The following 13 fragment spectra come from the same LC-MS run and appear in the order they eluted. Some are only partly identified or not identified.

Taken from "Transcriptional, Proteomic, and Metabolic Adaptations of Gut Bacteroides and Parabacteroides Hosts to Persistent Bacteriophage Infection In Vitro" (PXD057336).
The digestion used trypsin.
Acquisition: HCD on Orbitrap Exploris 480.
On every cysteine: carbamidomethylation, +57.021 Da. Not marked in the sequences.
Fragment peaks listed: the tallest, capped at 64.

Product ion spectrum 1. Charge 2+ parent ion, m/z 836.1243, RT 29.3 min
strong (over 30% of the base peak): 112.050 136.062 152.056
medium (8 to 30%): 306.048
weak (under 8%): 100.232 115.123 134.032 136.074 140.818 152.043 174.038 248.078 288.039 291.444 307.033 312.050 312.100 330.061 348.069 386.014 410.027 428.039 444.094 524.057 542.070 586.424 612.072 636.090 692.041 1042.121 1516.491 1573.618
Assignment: unidentified

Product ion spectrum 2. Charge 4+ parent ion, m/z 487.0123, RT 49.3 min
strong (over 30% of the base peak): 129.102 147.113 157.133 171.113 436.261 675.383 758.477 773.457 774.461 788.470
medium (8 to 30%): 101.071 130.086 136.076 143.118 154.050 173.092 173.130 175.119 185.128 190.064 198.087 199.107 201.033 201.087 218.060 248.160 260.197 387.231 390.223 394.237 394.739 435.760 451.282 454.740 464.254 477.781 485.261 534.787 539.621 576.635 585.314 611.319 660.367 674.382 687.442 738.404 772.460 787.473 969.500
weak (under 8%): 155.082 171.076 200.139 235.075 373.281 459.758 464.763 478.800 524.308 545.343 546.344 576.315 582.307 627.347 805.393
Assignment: none found

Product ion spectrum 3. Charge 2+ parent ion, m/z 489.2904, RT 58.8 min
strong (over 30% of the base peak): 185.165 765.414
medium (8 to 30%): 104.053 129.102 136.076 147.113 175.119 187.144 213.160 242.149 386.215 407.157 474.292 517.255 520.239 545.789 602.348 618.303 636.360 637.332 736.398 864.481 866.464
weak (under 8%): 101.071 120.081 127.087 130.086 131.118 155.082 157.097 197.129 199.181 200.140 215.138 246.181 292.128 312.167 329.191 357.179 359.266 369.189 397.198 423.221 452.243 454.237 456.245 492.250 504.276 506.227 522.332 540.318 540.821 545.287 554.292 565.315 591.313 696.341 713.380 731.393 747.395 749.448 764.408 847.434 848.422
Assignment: IVYQDLVK
Posterior probability: 90%
Competing matches: -
Mods: none
Explained peaks:
mz,ion
101.071,Q immonium
129.102,y1-H2O
130.086,y1-NH3
136.076,Y immonium
147.113,y1
185.165,a2
213.160,b2
246.181,y2
292.128,internal YQ
357.179,internal QDL
359.266,y3
407.157,internal YQD
456.245,internal QDLV
474.292,y4
504.276,b4
506.227,internal VYQD
520.239,internal YQDL
602.348,y5
765.414,y6
864.481,y7
Another precursor seems to contribute: LKDAHPGSTVTILTMGPGR [z=4] - y1 175.119, y3 329.191, y4 386.215, y5 517.255, y6 618.303

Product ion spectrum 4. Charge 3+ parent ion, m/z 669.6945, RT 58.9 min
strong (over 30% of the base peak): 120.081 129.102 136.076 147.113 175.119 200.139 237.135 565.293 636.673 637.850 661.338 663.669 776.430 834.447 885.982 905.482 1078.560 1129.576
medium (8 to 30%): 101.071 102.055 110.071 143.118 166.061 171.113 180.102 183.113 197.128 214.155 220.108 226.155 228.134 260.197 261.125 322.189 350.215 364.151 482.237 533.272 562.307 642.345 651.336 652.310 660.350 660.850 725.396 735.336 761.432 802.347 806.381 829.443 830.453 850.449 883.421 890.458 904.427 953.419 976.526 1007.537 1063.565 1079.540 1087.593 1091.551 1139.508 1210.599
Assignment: VHLTNITVPKEIEEQEK
Posterior probability: 90%
Competing matches: -
Mods: none
Explained peaks:
mz,ion
101.071,Q immonium
102.055,E immonium
110.071,H immonium
129.102,y1-H2O
147.113,y1
237.135,b2
350.215,b3
565.293,y9^2
636.673,y16^3
761.432,b7-H2O
829.443,y14^2
885.982,y15^2
904.427,y7
1129.576,y9

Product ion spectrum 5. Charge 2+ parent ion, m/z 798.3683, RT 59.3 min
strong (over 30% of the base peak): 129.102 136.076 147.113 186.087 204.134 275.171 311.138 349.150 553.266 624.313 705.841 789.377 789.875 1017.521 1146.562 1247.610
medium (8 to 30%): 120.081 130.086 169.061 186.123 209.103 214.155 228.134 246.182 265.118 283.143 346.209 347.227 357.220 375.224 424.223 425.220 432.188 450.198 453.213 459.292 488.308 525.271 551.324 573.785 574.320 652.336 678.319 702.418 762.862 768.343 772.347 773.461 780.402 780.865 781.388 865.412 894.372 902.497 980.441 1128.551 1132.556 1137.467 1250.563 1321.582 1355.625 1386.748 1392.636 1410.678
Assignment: no confident match

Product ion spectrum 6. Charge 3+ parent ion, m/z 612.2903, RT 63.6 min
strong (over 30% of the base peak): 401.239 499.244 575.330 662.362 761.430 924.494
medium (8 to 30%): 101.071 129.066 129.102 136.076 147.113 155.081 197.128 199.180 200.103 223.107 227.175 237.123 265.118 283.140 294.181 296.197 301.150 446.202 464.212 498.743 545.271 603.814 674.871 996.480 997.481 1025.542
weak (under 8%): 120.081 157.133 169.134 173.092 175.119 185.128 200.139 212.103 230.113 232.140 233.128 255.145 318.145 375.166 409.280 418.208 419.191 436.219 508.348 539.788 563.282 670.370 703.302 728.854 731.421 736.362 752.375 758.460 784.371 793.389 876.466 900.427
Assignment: no peptide assigned
Some peaks fit a peptide that may have been co-isolated: AGATYVSPFVGR [z=2] - b2 129.066, y1 175.119, b3 200.103, y2 232.140, b4 301.150, b5 464.212, b6 563.282, y5 575.330, y6 662.362, y7 761.430, y8 924.494, y9 1025.542

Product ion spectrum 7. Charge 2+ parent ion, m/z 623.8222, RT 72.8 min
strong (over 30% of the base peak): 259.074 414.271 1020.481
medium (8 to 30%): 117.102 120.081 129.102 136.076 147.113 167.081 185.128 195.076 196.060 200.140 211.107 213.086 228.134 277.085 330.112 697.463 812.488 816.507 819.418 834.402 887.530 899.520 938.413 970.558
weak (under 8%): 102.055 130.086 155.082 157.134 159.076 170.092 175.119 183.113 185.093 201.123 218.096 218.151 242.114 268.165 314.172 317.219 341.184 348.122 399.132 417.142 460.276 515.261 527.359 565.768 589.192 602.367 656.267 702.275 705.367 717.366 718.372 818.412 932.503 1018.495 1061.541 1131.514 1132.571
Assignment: not identified

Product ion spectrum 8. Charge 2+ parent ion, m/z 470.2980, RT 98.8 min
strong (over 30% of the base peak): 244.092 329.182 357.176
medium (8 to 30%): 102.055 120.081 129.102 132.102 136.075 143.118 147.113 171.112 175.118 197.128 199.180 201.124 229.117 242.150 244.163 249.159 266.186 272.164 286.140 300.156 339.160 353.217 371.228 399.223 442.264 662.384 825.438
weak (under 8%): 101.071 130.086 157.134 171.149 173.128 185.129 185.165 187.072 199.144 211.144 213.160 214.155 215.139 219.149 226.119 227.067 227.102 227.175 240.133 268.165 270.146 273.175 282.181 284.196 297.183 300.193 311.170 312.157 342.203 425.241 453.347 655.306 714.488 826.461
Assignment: unidentified

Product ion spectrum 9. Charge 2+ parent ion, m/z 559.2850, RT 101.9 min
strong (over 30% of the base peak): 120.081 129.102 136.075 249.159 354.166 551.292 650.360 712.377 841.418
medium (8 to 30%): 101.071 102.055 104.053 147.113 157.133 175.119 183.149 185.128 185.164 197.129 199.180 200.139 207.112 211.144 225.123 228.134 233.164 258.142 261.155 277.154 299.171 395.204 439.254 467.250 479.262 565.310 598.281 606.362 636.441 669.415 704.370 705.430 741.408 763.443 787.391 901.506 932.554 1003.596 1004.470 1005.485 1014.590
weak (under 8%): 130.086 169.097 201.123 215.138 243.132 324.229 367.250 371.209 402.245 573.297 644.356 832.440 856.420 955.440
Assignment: LYEFYQVR
Posterior probability: 95%
Competing matches: -
Mods: none
Explained peaks:
mz,ion
101.071,Q immonium
102.055,E immonium
120.081,F immonium
136.075,Y immonium
175.119,y1
249.159,a2
277.154,b2
402.245,y3
565.310,y4
712.377,y5
841.418,y6
Another precursor seems to contribute: IANLVAFLQK [z=2] - y1 147.113, b2 185.128, b3 299.171, y5 606.362, y6 705.430, y8 932.554, y9 1003.596

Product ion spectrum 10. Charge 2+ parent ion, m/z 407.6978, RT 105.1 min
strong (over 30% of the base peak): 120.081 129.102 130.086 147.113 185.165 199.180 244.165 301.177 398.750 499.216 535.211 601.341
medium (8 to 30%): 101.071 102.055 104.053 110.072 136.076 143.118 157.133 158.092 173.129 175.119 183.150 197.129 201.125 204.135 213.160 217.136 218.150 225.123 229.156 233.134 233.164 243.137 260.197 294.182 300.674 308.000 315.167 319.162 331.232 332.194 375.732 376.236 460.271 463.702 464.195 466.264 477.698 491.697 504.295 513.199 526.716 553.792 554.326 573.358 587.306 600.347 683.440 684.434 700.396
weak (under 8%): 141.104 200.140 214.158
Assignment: none found

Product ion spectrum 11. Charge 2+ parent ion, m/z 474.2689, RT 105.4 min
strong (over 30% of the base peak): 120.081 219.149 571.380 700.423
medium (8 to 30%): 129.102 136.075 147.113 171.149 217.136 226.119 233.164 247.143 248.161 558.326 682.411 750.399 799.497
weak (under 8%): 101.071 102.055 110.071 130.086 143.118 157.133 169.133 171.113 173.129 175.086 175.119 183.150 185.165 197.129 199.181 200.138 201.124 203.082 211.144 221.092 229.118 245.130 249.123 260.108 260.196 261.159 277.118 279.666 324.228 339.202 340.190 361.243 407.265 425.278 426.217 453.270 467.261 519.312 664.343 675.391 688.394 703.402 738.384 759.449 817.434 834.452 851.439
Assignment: no confident match

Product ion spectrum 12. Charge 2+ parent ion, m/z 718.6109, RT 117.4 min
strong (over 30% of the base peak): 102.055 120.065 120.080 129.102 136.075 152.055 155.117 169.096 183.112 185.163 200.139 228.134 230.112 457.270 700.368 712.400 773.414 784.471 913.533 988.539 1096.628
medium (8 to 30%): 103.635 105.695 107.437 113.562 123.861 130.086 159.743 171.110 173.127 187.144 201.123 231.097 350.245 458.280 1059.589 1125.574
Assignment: not identified

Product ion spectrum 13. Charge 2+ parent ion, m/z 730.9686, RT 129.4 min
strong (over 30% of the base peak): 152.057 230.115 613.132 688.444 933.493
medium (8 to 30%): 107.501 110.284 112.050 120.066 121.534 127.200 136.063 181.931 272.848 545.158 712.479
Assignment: no reliable match